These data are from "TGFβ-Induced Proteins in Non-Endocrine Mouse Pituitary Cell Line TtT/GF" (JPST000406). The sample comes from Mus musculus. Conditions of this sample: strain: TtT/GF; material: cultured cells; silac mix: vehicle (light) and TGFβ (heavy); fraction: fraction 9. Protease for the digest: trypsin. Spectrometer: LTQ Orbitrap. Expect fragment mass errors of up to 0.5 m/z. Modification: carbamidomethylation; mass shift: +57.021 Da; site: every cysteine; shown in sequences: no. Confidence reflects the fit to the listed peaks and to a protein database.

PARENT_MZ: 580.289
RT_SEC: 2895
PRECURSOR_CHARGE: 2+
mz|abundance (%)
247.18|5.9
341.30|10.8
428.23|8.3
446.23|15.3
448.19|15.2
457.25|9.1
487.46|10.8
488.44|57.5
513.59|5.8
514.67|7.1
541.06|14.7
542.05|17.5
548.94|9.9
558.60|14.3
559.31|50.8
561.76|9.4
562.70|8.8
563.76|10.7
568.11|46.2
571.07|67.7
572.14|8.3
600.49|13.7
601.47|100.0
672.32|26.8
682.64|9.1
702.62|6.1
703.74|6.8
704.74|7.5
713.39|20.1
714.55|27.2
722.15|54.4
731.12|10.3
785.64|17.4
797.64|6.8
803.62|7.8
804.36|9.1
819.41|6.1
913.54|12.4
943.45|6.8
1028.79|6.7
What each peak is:
| m/z | ion |
|---|---|
| 601.47 | y4 |
| 571.07 | precursor-H2O^2 |
| 488.44 | y3 |
| 559.31 | b5 |
| 714.55 | y5 |
| 672.32 | b6 |
| 785.64 | y6 |
| 446.23 | b4 |
| 913.54 | y7 |
| 341.30 | y2 |
| 457.25 | y7^2 |
| 428.23 | b4-H2O |
| 1028.79 | y8 |
| 819.41 | b7 |
| 247.18 | b2 |
Sequences that fit:
1. MDQAIIFCR[Label:13C(6)], 99%
Modifications: a heavy SILAC label on R9
Calculated monoisotopic mass: 1158.5621 Da
Cleavages seen: 7 of 8
Source protein: ATP-dependent RNA helicase DDX1 (Ddx1, Q91VR5)
Order not fixed by the main ion series: C8-R9